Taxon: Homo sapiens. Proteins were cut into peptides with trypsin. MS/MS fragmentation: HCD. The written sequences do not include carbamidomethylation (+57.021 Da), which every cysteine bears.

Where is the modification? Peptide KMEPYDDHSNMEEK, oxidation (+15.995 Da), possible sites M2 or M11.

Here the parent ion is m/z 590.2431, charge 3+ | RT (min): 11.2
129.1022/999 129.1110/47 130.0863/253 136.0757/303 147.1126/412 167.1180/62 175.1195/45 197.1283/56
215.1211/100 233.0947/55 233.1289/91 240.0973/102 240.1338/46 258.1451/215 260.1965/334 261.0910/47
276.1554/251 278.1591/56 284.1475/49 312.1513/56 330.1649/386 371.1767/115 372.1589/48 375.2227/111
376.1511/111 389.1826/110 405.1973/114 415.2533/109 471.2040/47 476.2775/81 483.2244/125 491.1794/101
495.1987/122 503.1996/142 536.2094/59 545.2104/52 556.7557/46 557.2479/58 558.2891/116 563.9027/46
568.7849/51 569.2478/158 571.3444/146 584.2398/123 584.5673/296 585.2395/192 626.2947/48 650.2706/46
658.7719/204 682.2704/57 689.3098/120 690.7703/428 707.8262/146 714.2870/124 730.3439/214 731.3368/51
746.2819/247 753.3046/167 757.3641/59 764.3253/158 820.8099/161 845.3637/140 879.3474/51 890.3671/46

The location is M11: KMEPYDDHSNM[+15.9949]EEK. Modification at M11 explains y11 2+ at 690.7703, y6 at 753.3046 and b6 at 764.3253; modification at M2 does not.

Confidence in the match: confident, 99%
Peak annotations: y1 = 147.1126, y2 = 276.1554, y3 = 405.1973, y6 = 753.3046, y7 = 890.3671, y8 2+ = 503.1996, y11 2+ = 690.7703, y13 2+ = 820.8099, b3 = 389.1826, b6 = 764.3253, b7 = 879.3474, y1-H2O = 129.1022, y1-NH3 = 130.0863, y2-H2O = 258.1451, y6-CH4SO = 689.3098, y8-CH4SO 2+ = 471.2040, y11-CH4SO 2+ = 658.7719, y12-H2O 2+ = 746.2819, b3-H2O = 371.1767, b3-NH3 = 372.1589, precursor-H2O 3+ = 584.2398, precursor-NH3 3+ = 584.5673, int. ME-CO = 233.0947, int. ME = 261.0910, int. PYD = 376.1511, int. PYDD = 491.1794, immonium Y = 136.0757